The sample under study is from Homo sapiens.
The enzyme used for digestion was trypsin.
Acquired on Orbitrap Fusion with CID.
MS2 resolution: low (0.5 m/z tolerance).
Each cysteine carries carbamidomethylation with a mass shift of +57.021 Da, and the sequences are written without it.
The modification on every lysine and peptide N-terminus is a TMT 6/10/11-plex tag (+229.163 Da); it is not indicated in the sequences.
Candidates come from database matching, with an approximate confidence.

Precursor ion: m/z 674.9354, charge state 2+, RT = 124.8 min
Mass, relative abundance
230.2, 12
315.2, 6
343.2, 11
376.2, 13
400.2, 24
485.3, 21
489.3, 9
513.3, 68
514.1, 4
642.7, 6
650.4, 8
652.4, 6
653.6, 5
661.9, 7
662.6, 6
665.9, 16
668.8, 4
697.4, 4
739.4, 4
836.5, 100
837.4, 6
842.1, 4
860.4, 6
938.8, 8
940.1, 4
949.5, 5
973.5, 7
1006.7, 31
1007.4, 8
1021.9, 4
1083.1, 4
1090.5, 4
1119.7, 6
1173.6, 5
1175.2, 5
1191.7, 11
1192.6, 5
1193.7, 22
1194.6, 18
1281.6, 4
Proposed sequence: LGLPSYLK
Est. probability: 0.99
PTMs: only the fixed ones | Formula: C59[13C]8H111N11[15N]2O15 | Calculated monoisotopic mass: 1347.8532 Da | Precursor mass error: +2.3 ppm | Intensity explained: 68% | Cleavages seen: 7 of 7 | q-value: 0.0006 | Protein's organism: Homo sapiens | Stretches of unproven order: none
Annotation: 315.2: a1, 343.2: b1, 376.2: y1, 400.2: b2, 485.3: a3, 489.3: y2, 513.3: b3, 514.1: b3 iso1, 652.4: y3, 665.9: p-H2O^2, 697.4: b5, 739.4: y4, 836.5: y5, 837.4: y5 iso1, 860.4: b6, 949.5: y6, 973.5: b7, 1006.7: y7